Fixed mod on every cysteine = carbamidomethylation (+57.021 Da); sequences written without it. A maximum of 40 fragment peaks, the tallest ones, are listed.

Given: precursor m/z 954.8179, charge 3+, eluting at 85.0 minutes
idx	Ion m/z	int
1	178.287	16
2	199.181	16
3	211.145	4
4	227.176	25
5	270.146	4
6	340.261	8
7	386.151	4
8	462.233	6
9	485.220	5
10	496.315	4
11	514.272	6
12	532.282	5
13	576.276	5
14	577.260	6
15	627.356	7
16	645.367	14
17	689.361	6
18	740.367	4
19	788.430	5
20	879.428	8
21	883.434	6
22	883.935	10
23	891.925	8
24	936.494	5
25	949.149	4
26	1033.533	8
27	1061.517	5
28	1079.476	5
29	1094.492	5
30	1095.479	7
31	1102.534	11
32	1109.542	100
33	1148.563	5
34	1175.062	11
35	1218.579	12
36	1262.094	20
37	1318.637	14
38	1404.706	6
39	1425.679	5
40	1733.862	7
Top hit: ILLSSMPGCAVTEVE(me)IDGVLHEYSTK - 35%; or something unlisted - 65%
Annotation:
- a2, 199.181
- b2, 227.176
- b3, 340.261
- int. PGCA, 386.151
- int. PGCAV, 485.220
- b5-H2O, 496.315
- b6-H2O, 627.356
- b6, 645.367
- y24 3+, 879.428
- parent-NH3 3+, 949.149
- y9, 1033.533
- y20 2+, 1109.542
- y10, 1148.563
- y21 2+, 1175.062
- y22 2+, 1218.579
- y23 2+, 1262.094
- y24 2+, 1318.637
- y12, 1404.706
- y15, 1733.862

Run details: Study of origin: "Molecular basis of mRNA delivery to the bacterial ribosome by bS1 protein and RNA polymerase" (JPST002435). organism=Escherichia coli. Sample conditions: fraction: peptide SEC fraction 7. Digestion of the proteins employed trypsin. The peptide ions were fragmented by HCD; the mass spectrometer was Orbitrap Fusion Lumos.